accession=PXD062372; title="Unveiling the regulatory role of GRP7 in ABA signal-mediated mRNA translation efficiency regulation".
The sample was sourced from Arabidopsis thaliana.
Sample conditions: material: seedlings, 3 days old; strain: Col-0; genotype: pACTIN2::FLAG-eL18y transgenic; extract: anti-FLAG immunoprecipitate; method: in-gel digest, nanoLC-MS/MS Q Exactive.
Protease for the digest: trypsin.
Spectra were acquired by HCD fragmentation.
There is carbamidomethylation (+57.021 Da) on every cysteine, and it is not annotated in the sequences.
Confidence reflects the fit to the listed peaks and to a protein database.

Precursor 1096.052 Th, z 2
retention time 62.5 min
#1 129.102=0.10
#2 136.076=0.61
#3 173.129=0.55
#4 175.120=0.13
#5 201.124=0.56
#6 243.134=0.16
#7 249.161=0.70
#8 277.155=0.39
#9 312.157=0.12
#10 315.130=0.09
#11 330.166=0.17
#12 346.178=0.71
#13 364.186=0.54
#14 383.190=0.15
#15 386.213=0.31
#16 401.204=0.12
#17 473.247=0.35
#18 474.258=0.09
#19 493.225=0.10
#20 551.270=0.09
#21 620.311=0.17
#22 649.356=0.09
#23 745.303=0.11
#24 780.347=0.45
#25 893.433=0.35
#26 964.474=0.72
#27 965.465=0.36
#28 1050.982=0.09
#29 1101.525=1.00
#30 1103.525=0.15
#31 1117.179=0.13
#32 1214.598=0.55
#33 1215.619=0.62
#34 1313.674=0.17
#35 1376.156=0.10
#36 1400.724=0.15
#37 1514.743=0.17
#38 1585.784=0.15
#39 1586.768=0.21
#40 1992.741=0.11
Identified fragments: 175.120 (y1 +R) | 386.213 (y3 +PN) | 473.247 (y4 +S) | 620.311 (y5 +F) | 780.347 (y6 +C) | 893.433 (y7 +L) | 964.474 (y8 +A) | 1101.525 (y9 +H) | 551.270 (y9^2) | 1214.598 (y10 +I) | 1313.674 (y11 +V) | 1400.724 (y12 +S) | 1514.743 (y13 +N) | 1585.784 (y14 +A) | 277.155 (b2 +LY) | 364.186 (b3 +S) | 346.178 (b3-18) | 249.161 (a2) | 173.129 (internal SL-28) | 201.124 (internal SL) | 243.134 (internal LE) | 312.157 (internal SLE-18) | 315.130 (internal EAN) | 330.166 (internal SLE) | 401.204 (internal SLEA) | 136.076 (Imm-Y)
Candidates, best first: {"LYSLEANSVIHALCFSPNR": "almost certain"}
Modifications: only the fixed ones; Formula: C97H151N27O29S; Explained intensity: 80%; Cleavages seen: 15 of 18; From protein: Small ribosomal subunit protein RACK1z (RACK1A, O24456); Protein positions: 229-247; Precursor neutral mass: 2190.089 Da